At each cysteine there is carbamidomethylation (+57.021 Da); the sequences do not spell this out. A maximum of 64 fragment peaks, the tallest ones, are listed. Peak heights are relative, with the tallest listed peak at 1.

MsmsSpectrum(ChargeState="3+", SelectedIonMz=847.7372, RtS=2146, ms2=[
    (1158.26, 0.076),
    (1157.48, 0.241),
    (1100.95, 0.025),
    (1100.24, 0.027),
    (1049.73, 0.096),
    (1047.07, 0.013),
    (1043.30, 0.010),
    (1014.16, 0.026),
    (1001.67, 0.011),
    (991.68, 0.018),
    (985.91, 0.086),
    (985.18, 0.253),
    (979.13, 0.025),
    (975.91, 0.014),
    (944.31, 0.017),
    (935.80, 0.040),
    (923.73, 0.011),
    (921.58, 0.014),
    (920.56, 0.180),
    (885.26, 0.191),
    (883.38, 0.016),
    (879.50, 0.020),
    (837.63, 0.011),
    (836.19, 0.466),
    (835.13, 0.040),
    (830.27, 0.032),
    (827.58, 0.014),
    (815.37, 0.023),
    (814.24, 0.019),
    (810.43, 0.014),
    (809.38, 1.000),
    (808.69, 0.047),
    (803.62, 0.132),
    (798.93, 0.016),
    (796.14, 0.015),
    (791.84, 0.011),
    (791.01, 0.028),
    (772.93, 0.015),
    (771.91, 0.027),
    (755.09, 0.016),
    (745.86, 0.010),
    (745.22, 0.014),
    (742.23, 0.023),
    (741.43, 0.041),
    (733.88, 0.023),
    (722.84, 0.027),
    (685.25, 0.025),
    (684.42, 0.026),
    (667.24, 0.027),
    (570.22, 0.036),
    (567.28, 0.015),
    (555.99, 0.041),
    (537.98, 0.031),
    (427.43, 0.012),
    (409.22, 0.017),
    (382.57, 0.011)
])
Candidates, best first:
#1 QVDTEEAGMVTAATASNVKAS[+79.9663]PKR | 75%
#2 QVDTEEAGMVTAATAS[+79.9663]NVKASPKR | 10%
#3 QVDTEEAGMVT[+79.9663]AATASNVKASPKR | 5%
The fragments leave the site open.
From protein: PC4 and SFRS1-interacting protein (Psip1, Q99JF8); Position in protein: 156-179; Observed mass: 2540.190 Da
Fragment ions under the best match:
684.42,b6-H2O
733.88,y21^3+
741.43,y14^2+
791.01,y15^2+
830.27,b8
836.19,y17-H3PO4^2+
885.26,y17^2+
920.56,y18^2+
979.13,b20-H2O^2+
985.18,y19^2+
1049.73,y20^2+
1100.24,y21^2+
1157.48,y22^2+

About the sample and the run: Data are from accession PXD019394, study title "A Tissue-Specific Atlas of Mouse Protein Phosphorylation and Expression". Organism: Mus musculus. Experimental condition: run type: fraction series; material: testis; extract: phosphopeptides, SCX-IMAC enrichment; fraction: 11. The digest was prepared with trypsin. Mass spectrometer LTQ Orbitrap, fragmentation CID. Expect fragment mass errors of up to 0.5 m/z.